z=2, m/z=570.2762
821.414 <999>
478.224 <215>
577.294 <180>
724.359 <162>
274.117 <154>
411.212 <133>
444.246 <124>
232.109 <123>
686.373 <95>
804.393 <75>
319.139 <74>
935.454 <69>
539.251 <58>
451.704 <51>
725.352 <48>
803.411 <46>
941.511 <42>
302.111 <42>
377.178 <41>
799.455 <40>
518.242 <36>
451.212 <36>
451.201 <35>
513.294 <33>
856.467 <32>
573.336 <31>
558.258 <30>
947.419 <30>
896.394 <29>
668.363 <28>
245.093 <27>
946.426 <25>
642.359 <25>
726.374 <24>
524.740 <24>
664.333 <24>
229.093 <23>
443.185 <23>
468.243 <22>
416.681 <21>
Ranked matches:
  [Carbamidomethyl]-FNPFVTSDR, 85%
  other, 15%
Chemical formula: C51H74N14O16
Calculated mass: 1138.5407 Da
Matched intensity: 62%
Order not fixed by the main ion series: S7-R9
Explained peaks: 302.111 is b2-NH3 | 319.139 is b2 | 377.178 is y3 | 411.212 is y7²⁺ | 478.224 is y4 | 577.294 is y5 | 724.359 is y6 | 803.411 is y7-H2O | 804.393 is y7-NH3 | 821.414 is y7 | 935.454 is y8 | 947.419 is b8-H2O

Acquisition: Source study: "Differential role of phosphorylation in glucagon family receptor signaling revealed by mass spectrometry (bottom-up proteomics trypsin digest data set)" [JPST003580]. organism=Homo sapiens. Sample conditions: strain: FreeStyle 293-F; material: cells; treatment: vehicle (DMSO); time: 10 min. Protein cleavage by trypsin.